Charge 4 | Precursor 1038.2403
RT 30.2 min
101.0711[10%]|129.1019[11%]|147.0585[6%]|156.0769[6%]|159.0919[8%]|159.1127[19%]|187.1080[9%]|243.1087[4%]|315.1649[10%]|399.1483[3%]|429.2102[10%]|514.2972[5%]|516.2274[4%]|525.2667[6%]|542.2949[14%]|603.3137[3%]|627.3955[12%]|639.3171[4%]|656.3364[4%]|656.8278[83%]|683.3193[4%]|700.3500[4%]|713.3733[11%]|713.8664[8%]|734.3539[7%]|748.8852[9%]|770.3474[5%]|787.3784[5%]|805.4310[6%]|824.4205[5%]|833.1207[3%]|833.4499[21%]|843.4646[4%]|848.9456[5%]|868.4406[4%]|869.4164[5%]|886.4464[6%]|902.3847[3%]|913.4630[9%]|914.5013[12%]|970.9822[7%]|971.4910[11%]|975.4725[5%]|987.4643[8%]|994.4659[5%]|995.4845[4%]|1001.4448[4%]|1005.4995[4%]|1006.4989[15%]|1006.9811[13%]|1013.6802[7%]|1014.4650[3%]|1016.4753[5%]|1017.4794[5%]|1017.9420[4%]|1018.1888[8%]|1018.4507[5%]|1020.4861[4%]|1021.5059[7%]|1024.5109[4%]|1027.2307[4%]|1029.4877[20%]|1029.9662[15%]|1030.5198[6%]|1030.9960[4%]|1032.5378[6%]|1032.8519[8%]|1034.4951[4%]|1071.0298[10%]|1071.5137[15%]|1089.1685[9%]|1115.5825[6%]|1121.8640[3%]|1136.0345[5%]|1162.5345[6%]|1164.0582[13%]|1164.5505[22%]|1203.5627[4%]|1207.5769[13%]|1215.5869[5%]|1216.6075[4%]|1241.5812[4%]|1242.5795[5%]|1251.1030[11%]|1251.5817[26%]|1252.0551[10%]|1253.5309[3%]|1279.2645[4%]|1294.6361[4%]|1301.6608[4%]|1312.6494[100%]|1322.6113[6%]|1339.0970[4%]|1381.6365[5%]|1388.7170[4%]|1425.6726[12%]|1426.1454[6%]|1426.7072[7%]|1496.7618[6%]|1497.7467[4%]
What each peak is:
- 627.3955: y5
- 843.4646: y7
- 914.5013: y8
- 1215.5869: y11
- 1312.6494: y12
- 656.8278: y12(2+)
- 713.3733: y13(2+)
- 1496.7618: y14
- 748.8852: y14(2+)
- 805.4310: y15(2+)
- 848.9456: y16(2+)
- 913.4630: y17(2+)
- 970.9822: y18(2+)
- 1006.4989: y19(2+)
- 1071.0298: y20(2+)
- 1164.0582: y22(2+)
- 1207.5769: y23(2+)
- 1251.1030: y24(2+)
- 1381.6365: y26(2+)
- 1121.8640: y31(3+)
- 1203.5627: y33(3+)
- 1279.2645: y35(3+)
- 1016.4753: y37(4+)
- 187.1080: b2
- 315.1649: b3
- 429.2102: b4
- 542.2949: b5
- 656.3364: b6
- 787.3784: b7
- 886.4464: b8
- 1115.5825: b10
- 1301.6608: b11
- 1388.7170: b12
- 129.1019: y1-18
- 1294.6361: y12-18
- 1242.5795: y24-17(2+)
- 525.2667: b5-17
- 639.3171: b6-17
- 770.3474: b7-17
- 868.4406: b8-18
- 869.4164: b8-17
- 159.1127: a2
- 514.2972: a5
- 243.1087: internal-QN
- 399.1483: internal-PGED
- 101.0711: Imm-Q
- 159.0919: Imm-W
- 971.4910: y18(2+) isotope
- 1164.5505: y22(2+) isotope
Candidate sequences:
1) SVQNLNMVKTWSSC(pam)SSGEEADESIAIPGEDASEPVQRK	70%
Precursor neutral mass: 4148.932 Da

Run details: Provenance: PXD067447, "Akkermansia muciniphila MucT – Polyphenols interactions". organism=Akkermansia muciniphila ATCC BAA-835. Experimental condition: strain: MucT (ATCC BAA-835); material: cells; medium: basal medium; treatment: vehicle control; time: 21 h. Peptides were generated by digestion with trypsin. MS instrument: Orbitrap Exploris 480 | fragmentation: HCD.